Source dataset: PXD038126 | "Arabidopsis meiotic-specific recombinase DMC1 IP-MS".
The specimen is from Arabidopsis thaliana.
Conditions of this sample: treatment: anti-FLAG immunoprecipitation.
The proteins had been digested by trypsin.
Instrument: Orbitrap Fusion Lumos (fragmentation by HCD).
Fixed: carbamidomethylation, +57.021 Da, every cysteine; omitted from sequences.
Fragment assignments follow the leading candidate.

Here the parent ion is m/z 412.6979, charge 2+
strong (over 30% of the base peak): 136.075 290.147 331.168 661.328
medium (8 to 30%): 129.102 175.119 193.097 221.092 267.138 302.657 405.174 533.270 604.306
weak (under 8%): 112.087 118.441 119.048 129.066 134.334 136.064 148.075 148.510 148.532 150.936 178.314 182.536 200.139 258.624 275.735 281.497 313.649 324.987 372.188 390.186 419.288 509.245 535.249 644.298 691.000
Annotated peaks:
* 112.087 = R-NH3 immonium
* 129.066 = int(GA)
* 136.075 = Y immonium
* 175.119 = y1
* 193.097 = a2
* 200.139 = int(AK)
* 221.092 = b2
* 258.624 = y4-NH3(2+)
* 267.138 = y4(2+)
* 290.147 = y2
* 302.657 = y5(2+)
* 331.168 = y6(2+)
* 372.188 = int(GAKD)
* 405.174 = y3
* 533.270 = y4
* 535.249 = b5
* 604.306 = y5
* 644.298 = y6-NH3
* 661.328 = y6
Peptide candidates:
1) YGAKDDR | 0.99
Modified residues: none | Molecular formula: C34H53N11O13 | Precursor mass error: -1.4 ppm | Intensity explained: 84% | Bonds covered: 6 of 6 | Residues whose order the peaks leave open: none